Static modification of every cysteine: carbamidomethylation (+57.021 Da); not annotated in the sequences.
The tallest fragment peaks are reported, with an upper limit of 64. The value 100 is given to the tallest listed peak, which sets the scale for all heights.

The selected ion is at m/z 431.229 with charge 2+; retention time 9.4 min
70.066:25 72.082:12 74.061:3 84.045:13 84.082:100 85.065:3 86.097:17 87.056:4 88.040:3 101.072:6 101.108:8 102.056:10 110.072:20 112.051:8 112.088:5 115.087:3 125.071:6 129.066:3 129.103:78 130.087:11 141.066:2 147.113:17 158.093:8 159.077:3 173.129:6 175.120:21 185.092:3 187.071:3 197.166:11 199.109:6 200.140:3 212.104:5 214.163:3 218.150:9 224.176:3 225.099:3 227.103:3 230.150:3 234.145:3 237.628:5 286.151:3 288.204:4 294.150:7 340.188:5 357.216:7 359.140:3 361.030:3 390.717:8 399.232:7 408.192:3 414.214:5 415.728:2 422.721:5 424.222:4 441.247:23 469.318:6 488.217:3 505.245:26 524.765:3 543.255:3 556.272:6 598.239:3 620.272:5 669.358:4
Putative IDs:
  KIDPNM[Oxidation]K, 0.99
Modified residues: oxidation on M6
Elemental formula: C36H64N10O12S
Monoisotopic mass: 860.4426 Da
Share of listed intensity explained: 62%
Bonds covered: 5 of 6
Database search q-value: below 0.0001
Taxon: Homo sapiens
Order not shown by the fragments: K1-I2
Ion assignments:
70.066 25 immonium P
72.082 12 none
74.061 3 none
84.045 13 none
84.082 100 immonium K-NH3
85.065 3 none
86.097 17 immonium L/I
87.056 4 immonium N
88.040 3 immonium D
101.072 6 none
101.108 8 a1
102.056 10 none
110.072 20 none
112.051 8 none
112.088 5 none
115.087 3 none
125.071 6 none
129.066 3 none
129.103 78 y1-H2O
130.087 11 y1-NH3
141.066 2 none
147.113 17 y1
158.093 8 none
159.077 3 none
173.129 6 none
175.120 21 none
185.092 3 none
187.071 3 none
197.166 11 none
199.109 6 none
200.140 3 none
212.104 5 none
214.163 3 none
218.150 9 none
224.176 3 b2-H2O
225.099 3 none
227.103 3 none
230.150 3 y2-CH4SO
234.145 3 none
237.628 5 none
286.151 3 none
288.204 4 none
294.150 7 y2
340.188 5 b3-NH3
357.216 7 b3
359.140 3 int(PNM[Oxidation])
361.030 3 none
390.717 8 none
399.232 7 prec-CH4SO(2+)
408.192 3 y3
414.214 5 none
415.728 2 none
422.721 5 prec-NH3(2+)
424.222 4 none
441.247 23 y4-CH4SO
469.318 6 none
488.217 3 y4-NH3
505.245 26 y4
524.765 3 none
543.255 3 none
556.272 6 y5-CH4SO
598.239 3 none
620.272 5 y5
669.358 4 y6-CH4SO

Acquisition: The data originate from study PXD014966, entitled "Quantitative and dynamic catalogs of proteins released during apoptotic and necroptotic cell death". The sample comes from Homo sapiens. Recorded for this sample: time: 3 h; method: label-free. Proteolytic enzyme: trypsin. Fragmentation was done with HCD.